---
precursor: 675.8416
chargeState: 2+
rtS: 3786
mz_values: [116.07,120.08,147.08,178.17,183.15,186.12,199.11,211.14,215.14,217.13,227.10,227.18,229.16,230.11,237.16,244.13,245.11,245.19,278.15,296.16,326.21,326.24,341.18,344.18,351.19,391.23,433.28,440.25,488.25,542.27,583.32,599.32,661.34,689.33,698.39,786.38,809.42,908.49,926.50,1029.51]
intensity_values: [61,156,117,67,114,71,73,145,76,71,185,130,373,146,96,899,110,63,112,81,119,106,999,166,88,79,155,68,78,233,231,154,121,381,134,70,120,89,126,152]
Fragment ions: y1 +Q at 147.08, y2 +P at 244.13, y3 +P at 341.18, y4 +F at 488.25, y9 at 1029.51, y2-NH3 at 227.10, b6-H2O at 599.32, b7-H2O at 698.39, internal-PL-CO at 183.15, internal-PT at 199.11, internal-PL at 211.14, internal-PPT-H2O at 278.15, internal-PPT at 296.16, internal-PPTVM[+15.9949] at 542.27, internal-PPTVM[+15.9949]F at 689.33, immonium F at 120.08
Candidates, best first:
1. [-17.0265]-QPLPPTVM[+15.9949]FPPQ (prob. 0.90)
Formula: C64H95N13O17S | Monoisotopic mass: 1349.6690 Da | Mass error: -0.2 ppm | Explained intensity: 59% | From protein: Beta-casein (CSN2, P02666) | Species: Bos taurus | Residues whose order the peaks leave open: Q1-L3, P4-M8

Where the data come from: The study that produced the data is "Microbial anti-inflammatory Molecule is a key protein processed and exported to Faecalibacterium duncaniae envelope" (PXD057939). The biological source of the sample is Faecalibacterium duncaniae. The study characterises the localisation and processing of the anti-inflammatory protein MAM in Faecalibacterium duncaniae A2-165. Culture supernatant peptides were sampled across growth (6, 9, 18, 25 h; four replicate cultures), and envelope and cytoplasmic fractions and a LiCl surface extract were profiled by proteomics. Recorded for this sample: strain: A2-165; medium: BHIS-GAC (brain heart infusion, yeast extract, glucose, acetate, cysteine); material: culture supernatant; extract: Oasis HLB solid-phase extraction, 10 kDa filtrate (peptides); time: 25 h (late stationary phase). Protease digestion: not performed. Instrument = Orbitrap Fusion Lumos; fragmentation = HCD.